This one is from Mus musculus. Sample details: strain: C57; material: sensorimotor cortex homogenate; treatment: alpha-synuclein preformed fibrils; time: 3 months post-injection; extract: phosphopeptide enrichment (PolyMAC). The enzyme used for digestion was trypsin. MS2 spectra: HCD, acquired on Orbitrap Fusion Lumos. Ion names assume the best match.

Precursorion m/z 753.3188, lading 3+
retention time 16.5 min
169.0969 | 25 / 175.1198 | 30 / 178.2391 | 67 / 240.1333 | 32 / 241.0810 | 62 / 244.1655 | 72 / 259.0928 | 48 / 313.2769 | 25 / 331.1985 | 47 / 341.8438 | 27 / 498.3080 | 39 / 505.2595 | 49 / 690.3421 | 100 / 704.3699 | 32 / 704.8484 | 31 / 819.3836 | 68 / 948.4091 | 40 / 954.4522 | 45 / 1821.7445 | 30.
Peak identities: {"int. EE-H2O": 241.08, "y2+": 244.17, "int. EE": 259.09, "y3+": 331.20, "b5+": 498.31, "y5+": 505.26, "y7+": 690.34, "y8+": 819.38, "b9-H3PO4+": 954.45}
Suggested sequence: KAQAVS(+79.97)EEEEEEEGQSSSPK - very likely
Precursor mass error: +3.3 ppm
Matched intensity: 61%
Cleavages seen: 6 of 19
Precursor neutral mass: 2256.935 Da
Residues the ladder does not order: K1-V5, S6-E12, G14-Q15, P19-K20